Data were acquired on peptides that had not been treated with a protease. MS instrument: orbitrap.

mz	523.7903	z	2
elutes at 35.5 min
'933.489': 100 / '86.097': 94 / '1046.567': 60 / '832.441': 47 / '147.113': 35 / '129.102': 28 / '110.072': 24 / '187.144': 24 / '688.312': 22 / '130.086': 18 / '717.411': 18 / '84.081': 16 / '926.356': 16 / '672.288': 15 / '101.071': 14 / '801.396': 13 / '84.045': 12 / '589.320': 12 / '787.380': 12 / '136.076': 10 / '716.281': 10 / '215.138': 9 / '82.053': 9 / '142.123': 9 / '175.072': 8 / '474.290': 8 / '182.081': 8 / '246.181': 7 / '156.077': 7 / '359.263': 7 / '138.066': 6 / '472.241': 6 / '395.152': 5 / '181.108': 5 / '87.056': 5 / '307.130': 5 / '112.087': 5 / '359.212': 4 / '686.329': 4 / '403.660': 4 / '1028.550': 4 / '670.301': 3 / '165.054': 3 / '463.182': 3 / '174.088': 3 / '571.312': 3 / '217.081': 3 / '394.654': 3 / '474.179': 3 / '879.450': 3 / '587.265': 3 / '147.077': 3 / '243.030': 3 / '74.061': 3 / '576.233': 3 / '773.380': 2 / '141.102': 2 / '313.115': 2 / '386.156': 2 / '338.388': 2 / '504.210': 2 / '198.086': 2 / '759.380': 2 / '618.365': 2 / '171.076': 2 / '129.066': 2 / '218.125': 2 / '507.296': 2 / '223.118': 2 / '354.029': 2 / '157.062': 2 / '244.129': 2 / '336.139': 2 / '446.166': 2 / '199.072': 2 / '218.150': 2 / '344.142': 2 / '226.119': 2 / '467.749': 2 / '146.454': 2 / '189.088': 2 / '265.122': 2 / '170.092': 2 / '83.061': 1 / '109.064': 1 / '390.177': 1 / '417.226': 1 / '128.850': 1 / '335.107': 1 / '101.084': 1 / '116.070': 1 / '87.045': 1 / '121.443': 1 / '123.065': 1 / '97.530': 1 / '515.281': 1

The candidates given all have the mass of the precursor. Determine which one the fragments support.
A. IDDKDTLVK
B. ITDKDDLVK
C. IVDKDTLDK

The answer is B, ITDKDDLVK.

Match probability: 0.99
Annotation:
147.11  y(1)
246.18  y(2)
359.26  y(3)
474.29  y(4)
589.32  y(5)
717.41  y(6)
359.21  y(6)^2
832.44  y(7)
933.49  y(8)
215.14  b(2)
688.31  b(6)
801.40  b(7)
129.10  y(1)-H2O
130.09  y(1)-NH3
571.31  y(5)-H2O
670.30  b(6)-H2O
187.14  a(2)
515.28  precursor-NH3^2
1046.57  precursor
189.09  TD-CO internal
199.07  TD-H2O internal
217.08  TD internal
244.13  DK internal
344.14  DDL internal
472.24  KDDL internal
474.18  DKDD internal
74.06  imm T
84.08  imm K-NH3
86.10  imm L/I